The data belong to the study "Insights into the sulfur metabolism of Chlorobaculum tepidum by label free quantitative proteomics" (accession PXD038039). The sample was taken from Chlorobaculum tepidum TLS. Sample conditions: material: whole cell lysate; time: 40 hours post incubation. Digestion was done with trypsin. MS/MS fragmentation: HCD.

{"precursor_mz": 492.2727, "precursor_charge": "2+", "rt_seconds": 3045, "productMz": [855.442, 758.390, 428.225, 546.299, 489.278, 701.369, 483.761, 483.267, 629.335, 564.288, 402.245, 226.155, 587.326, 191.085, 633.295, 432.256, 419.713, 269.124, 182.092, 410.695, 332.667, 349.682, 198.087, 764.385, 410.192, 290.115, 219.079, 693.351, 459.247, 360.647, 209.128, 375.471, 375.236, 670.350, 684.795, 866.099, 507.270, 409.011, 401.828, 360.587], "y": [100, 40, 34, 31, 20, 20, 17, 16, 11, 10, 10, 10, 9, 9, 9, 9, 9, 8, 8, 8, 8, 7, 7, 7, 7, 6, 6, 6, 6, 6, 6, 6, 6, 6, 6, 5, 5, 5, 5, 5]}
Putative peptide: KPGNNAGLGR (confidence 99%)
Formula: C40H70N16O13
Monoisotopic mass: 982.5308 Da
Bonds covered: 5 of 9
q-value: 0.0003
Protein: Large ribosomal subunit protein bL27 (rpmA, Q8KCB7)
Protein positions: 46-55
Organism: Chlorobaculum tepidum
Neutral mass: 982.531 Da
Residues the ladder does not order: N5-A6, G7-R10
Marked peaks: 209.13: b2-NH3, 226.16: b2, 269.12: PGN internal, 402.25: y4, 419.71: y9-NH3^2, 428.23: y9^2, 483.27: precursor-H2O^2, 483.76: precursor-NH3^2, 564.29: b6-H2O, 587.33: y6, 701.37: y7, 758.39: y8, 855.44: y9